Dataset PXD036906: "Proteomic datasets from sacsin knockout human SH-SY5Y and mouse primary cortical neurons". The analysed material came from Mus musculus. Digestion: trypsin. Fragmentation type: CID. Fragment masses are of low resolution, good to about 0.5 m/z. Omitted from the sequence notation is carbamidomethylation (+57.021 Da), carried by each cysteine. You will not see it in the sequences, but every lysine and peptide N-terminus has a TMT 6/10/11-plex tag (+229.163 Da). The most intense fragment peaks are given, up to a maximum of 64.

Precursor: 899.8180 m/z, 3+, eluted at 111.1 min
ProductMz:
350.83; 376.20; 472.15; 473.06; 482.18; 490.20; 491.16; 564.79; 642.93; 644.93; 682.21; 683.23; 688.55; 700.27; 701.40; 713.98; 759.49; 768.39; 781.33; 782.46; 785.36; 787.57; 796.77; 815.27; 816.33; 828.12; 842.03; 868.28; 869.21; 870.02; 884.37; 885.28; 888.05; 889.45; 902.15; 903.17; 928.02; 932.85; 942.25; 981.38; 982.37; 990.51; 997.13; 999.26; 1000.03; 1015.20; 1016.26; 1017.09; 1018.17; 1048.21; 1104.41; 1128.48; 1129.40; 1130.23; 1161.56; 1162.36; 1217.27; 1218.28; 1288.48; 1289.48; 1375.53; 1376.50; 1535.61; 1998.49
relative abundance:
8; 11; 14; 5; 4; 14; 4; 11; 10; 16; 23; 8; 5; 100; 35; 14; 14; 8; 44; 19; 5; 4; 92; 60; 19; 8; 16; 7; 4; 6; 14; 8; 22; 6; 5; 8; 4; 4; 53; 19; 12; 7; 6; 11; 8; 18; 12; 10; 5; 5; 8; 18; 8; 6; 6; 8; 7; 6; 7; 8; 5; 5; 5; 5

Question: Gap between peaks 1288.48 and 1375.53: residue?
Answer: Difference 87.05, in line with serine (S) (residue mass 87.03).

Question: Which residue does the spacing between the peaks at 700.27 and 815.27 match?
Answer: With a residue mass of 115.03, aspartate (D) matches the gap of 115.00.

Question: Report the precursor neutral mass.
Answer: Applying (m/z − 1.00728) × 3 yields 2696.432 Da.

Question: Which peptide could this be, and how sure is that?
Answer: {"ELPLVSLFCSCFLSDPLNK": 0.99}

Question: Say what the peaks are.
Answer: y4++ 350.83; y1+ 376.20; b2+ 472.15; b2+ iso1 473.06; y2+ 490.20; y2+ iso1 491.16; b8++ 564.79; b9++ 644.93; b4+ 682.21; y4+ 700.27; y4+ iso1 701.40; b11-H2O++ 759.49; b11++ 768.39; b5+ 781.33; b5+ iso1 782.46; y11++ 785.36; y5+ 815.27; y5+ iso1 816.33; b12++ 842.03; b6+ 868.28; b6+ iso1 869.21; y6-H2O+ 884.37; b13-H2O++ 889.45; b14-H2O++ 932.85; b14++ 942.25; b7+ 981.38; b7+ iso1 982.37; b15-H2O++ 990.51; b15++ or y15-H2O++ 999.26; b8+ 1128.48; b8+ iso1 1129.40; y8+ 1162.36; b9+ 1288.48; b10+ 1375.53; b11+ 1535.61

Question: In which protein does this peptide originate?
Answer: Stathmin-4 (Stmn4, P63042), residues 12 to 30.

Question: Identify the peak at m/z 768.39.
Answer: m/z 768.39 represents b11++, namely the first 11 residues (ELPLVSLFCSC), charge 2+.